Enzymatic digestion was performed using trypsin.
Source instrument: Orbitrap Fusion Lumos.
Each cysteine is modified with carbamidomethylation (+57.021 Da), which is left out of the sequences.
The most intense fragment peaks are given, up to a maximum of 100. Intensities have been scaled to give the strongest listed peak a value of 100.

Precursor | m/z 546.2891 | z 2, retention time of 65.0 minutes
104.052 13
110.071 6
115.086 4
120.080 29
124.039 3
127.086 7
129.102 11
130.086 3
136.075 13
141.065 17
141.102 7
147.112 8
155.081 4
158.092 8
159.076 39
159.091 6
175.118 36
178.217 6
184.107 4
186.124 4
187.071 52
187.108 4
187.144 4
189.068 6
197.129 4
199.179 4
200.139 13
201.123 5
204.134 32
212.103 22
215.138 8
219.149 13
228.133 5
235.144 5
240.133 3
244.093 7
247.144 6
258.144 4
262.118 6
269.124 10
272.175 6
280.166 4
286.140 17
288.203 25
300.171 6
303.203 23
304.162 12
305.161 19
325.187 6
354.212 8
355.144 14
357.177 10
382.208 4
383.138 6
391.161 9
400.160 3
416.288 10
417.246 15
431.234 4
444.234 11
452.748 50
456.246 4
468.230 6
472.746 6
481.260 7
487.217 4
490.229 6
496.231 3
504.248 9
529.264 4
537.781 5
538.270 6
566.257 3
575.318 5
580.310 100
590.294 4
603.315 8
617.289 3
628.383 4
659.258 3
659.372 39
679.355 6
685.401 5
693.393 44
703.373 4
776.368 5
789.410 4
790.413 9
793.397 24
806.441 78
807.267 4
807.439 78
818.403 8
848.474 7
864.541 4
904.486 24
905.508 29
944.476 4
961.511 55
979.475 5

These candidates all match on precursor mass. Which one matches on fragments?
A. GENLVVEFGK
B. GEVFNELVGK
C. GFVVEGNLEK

Answer: B, GEVFNELVGK. Matched b and y ions: 4 for A, 9 for B and 2 for C.

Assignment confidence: high
Annotated peaks:
  806.441 y_7+
  187.071 b_2+
  659.372 y_6+
  159.076 a_2+
  204.134 y_2+
  905.508 y_8+
  120.080 imm. F
  303.203 y_3+
  286.140 b_3+
  129.102 y_1-H2O+
  416.288 y_4+
  357.177 internal NEL
  391.161 internal FNE
  504.248 internal FNEL
  147.112 y_1+
  490.229 internal EVFN
  537.781 p-NH3++
  186.124 y_2-H2O+
  789.410 y_7-NH3+
  258.144 a_3+
  187.108 y_2-NH3+
  456.246 internal NELV
  130.086 y_1-NH3+
Likely also present: MGPNIYELR (2+), giving y_1+ 175.118, b_2+ 189.068, y_2+ 288.203, y_3+ 417.246, y_4+ 580.310, y_5+ 693.393, y_6+ 807.439, y_7+ 904.486, y_8+ 961.511